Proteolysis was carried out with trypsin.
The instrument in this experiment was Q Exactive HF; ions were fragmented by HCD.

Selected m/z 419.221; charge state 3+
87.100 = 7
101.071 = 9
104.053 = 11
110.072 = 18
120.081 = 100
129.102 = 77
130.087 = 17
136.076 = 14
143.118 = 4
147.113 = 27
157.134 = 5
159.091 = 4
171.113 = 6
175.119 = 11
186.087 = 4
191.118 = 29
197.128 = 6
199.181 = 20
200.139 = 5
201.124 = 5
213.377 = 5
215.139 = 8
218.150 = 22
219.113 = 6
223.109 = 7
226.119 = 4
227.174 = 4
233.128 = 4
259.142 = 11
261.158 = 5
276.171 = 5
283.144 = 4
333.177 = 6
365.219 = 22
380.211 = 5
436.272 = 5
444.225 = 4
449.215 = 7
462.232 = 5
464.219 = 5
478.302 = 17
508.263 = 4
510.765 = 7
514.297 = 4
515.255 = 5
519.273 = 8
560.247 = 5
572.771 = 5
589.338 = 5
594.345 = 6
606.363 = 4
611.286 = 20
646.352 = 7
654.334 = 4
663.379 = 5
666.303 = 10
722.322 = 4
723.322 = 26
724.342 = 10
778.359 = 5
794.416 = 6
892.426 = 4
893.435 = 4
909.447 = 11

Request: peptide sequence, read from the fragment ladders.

Taking the precursor at m/z 419.221 with its charge of 3+, we get a neutral mass of 1254.641 Da.

For the y series, read from the C-terminus and start from water plus a proton (19.018):
y1 147.113: +128.095 = K
y2 218.150: +71.037 = A
y3 365.219: +147.069 = F
y4 478.302: +113.083 = L/I
y5 606.363: +128.061 = Q
y6 663.379: +57.016 = G
y7 794.416: +131.037 = M
y8 909.447: +115.031 = D
Step from the final y ion to the whole peptide (MH+): 346.20 = an unresolved gap

b ions: N-terminus first, starting mass one proton (1.007):
b2 219.113: +218.106 = possibly A + F
b4 462.232: +243.119 = possibly D + K, or G + W, or R + S
b(n) 778.359: +316.127 = an unresolved gap

The complement of y 909.447 lies 128.10 from b 219.113: K

Reading, N- to C-terminus: [gap 218.106]KDMGQLFAK (unresolved stretches are given as masses). Read L as L or I.

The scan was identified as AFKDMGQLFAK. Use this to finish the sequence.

AF weighs 218.106, for the gap of 218.106.
The whole peptide comes to 1254.643 Da, against 1254.641 measured.

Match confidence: secure
Peak annotations: 101.071 [imm(Q)]; 104.053 [imm(M)]; 120.081 [imm(F)]; 129.102 [y1-H2O]; 130.087 [y1-NH3]; 147.113 [y1]; 186.087 [int GQ]; 191.118 [a2]; 200.139 [y2-H2O]; 201.124 [y2-NH3]; 218.150 [y2]; 219.113 [b2]; 223.109 [b4-NH3^2+]; 261.158 [int LF]; 276.171 [int FK]; 365.219 [y3]; 444.225 [b4-H2O]; 462.232 [b4]; 478.302 [y4]; 510.765 [y9-NH3^2+]; 519.273 [y9^2+]; 589.338 [y5-NH3]; 606.363 [y5]; 646.352 [y6-NH3]; 663.379 [y6]; 778.359 [b7]; 794.416 [y7]; 892.426 [y8-NH3]; 893.435 [y8-NH3 M+1]; 909.447 [y8]